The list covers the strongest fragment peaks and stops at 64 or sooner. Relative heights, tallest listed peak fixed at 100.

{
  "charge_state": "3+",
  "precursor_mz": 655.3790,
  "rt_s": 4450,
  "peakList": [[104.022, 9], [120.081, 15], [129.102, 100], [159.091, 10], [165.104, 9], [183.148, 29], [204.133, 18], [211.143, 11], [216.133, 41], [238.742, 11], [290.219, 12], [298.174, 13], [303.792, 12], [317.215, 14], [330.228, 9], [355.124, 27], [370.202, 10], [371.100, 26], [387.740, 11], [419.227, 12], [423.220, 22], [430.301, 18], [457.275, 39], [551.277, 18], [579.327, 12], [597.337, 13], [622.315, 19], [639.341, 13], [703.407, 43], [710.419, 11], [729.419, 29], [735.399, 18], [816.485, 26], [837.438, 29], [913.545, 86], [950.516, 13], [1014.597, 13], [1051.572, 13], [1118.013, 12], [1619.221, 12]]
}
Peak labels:
- 129.10: y1-H2O
- 159.09: immonium W
- 183.15: int. PI-CO
- 204.13: y2
- 211.14: int. PI
- 216.13: b2
- 298.17: int. PIS
- 317.22: y3
- 419.23: b8(2+)
- 423.22: int. PPID
- 430.30: y4
- 457.28: y8(2+)
- 551.28: int. PPIDQ
- 597.34: int. PISWL
- 622.32: int. PPIDQA
- 703.41: y6
- 710.42: int. PISWLI
- 816.49: y7
- 837.44: b8
- 913.55: y8
- 950.52: b9
- 1014.60: y9
- 1051.57: b10
Assignment: SKPPIDQALTPISWLIGK
Match probability: 99%
Not ruled out: nothing close
Modifications: none; Error: +0.5 ppm; Source protein: THAP domain-containing protein 4-like (LOC116291169, A0A6P8HNA9); Neutral mass: 1963.115 Da; Termini: one end was not made by the enzyme; Order not fixed by the main ion series: S1-K2, P3-A8, S13-W14, G17-K18

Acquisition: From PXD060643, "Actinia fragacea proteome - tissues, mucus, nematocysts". Sample from Actinia fragacea. Conditions of this sample: extract: SDT buffer protein extract, trypsin digest. The digest was prepared with trypsin. Mass spectrometer used: Q Exactive HF.